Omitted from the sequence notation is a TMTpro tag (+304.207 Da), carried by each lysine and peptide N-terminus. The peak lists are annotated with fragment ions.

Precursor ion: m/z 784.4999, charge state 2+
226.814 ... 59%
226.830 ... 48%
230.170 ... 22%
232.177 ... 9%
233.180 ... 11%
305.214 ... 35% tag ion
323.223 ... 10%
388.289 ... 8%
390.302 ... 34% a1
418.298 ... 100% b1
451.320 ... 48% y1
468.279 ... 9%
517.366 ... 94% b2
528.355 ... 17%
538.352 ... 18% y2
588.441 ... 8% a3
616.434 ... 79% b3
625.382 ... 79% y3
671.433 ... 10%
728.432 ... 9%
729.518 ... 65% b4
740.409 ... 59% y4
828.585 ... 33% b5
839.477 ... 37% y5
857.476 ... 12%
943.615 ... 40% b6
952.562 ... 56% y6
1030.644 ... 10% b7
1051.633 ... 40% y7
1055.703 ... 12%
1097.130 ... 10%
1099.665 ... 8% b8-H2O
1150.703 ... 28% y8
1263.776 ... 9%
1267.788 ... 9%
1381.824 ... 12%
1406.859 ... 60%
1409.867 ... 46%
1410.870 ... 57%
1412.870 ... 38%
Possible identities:
* LVVLVDSSK (confidence 99%)
Modifications: only the fixed ones
Molecular formula: C59[13C]14H128N12[15N]4O20
Explained intensity: 65%
Bond coverage: 8 of 8
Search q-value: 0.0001
Observed mass: 1566.985 Da
Residues the ladder does not order: none
Likely co-fragmented peptide: YIFELNPDHVLVKR (3+), giving 728.432 is b3, 857.476 is b4, 1055.703 is y6, 1381.824 is y9

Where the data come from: The peptides result from digestion with trypsin. Tandem mass spectra were obtained on Orbitrap Fusion Lumos.